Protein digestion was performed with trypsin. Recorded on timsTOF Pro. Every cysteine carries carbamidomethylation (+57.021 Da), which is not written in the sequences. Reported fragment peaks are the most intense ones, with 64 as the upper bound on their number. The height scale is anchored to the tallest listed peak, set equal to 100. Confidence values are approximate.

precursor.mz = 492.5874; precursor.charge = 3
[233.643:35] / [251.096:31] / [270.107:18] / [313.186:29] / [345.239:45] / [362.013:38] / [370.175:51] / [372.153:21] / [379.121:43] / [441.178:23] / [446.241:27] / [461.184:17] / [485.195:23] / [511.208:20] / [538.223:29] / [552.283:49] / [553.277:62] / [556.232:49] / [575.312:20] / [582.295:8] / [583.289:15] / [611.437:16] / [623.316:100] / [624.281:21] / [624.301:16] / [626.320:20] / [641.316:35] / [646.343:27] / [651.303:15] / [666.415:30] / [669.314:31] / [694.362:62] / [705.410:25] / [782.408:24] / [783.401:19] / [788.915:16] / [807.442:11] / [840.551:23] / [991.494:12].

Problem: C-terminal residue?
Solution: Arginine (R).

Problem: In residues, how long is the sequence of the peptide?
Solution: 15 amino acid residues.

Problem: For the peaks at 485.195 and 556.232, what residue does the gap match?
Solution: The gap amounts to 71.037; the matching residue is alanine (A) at residue mass 71.037.

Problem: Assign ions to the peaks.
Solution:
m/z 552.28: y4+
m/z 623.32: y5+ +A
m/z 694.36: y6+ +A
m/z 807.44: y7+ +L
m/z 646.34: y13++
m/z 485.20: b6+
m/z 556.23: b7+ +A
m/z 669.31: b8+ +L
m/z 782.41: b9+ +L
m/z 538.22: b7-H2O+
m/z 651.30: b8-H2O+
m/z 313.19: int. GAAL

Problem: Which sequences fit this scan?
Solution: SPGDGAALLAAFETR (99%)

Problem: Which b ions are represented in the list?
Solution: b6, b7, b8 and b9.

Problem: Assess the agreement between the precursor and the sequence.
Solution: From the calculated m/z, 492.5878, an error of -0.8 ppm follows.

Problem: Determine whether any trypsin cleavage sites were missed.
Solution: None present.

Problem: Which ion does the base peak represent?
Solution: It is y5+ at m/z 623.316: the last 5 residues (AFETR), charge 1+.